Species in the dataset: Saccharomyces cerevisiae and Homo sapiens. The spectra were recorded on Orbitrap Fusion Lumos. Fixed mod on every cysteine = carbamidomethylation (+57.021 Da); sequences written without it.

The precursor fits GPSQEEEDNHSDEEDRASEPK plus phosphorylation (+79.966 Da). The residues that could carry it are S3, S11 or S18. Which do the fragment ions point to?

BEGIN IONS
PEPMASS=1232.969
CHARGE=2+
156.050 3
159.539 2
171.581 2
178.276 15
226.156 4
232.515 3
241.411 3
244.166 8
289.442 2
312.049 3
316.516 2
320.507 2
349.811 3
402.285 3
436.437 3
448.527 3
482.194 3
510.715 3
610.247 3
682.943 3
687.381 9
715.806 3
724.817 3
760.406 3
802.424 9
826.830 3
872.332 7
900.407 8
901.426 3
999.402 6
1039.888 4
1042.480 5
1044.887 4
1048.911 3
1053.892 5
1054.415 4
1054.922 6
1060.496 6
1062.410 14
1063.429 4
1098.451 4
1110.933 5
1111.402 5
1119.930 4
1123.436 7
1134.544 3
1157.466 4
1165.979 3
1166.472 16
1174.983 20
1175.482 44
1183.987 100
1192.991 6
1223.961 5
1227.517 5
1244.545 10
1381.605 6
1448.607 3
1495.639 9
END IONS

The modification is located at S11, i.e. GPSQEEEDNHS[Phospho]DEEDRASEPK. The evidence from y6 at 687.381 and y9 at 1060.496 fits S11 and not S18. S11, not S3, is consistent with b8 at 872.332 and b10 at 1123.436.

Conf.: very strong
Explained peaks:
- y2-H2O, 226.156
- y2, 244.166
- b5-NH3, 482.194
- b6-H2O, 610.247
- y6, 687.381
- b8, 872.332
- y17-H3PO4^2, 999.402
- y17-NH3^2, 1039.888
- y9-H2O, 1042.480
- y9, 1060.496
- b19-H3PO4^2, 1062.410
- y18-H3PO4^2, 1063.429
- b20-H3PO4^2, 1110.933
- b19^2, 1111.402
- b10, 1123.436
- p-H3PO4^2, 1183.987
- p-H2O^2, 1223.961
- y11-H3PO4, 1244.545
- y12-H3PO4, 1381.605
- y13-H3PO4, 1495.639